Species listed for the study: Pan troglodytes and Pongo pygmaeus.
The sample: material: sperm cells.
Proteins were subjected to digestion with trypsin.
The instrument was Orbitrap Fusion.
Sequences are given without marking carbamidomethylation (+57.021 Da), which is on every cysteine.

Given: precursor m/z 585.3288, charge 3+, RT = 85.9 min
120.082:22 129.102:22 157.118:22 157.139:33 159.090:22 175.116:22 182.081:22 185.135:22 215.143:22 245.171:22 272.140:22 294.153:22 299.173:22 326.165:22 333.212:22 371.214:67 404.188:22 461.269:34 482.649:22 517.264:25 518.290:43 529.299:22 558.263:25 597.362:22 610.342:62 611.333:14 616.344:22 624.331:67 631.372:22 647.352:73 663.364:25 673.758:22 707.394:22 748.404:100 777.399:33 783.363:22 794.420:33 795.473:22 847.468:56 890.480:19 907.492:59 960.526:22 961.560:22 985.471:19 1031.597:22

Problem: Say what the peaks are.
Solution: y6 at 748.404, y5 at 647.352, b6 at 624.331, y7 at 847.468, y4 at 461.269, b8-NH3 at 777.399, W immonium at 159.090, y9 at 1031.597, y1-H2O at 129.102, b3 at 299.173, y3 at 333.212

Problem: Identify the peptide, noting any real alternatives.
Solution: ALNPVEVALVTWQSVK (0.99)

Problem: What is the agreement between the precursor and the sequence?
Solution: The error is -7.3 ppm relative to the theoretical m/z of 585.3331.

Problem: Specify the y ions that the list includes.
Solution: y3, y4, y5, y6, y7 and y9.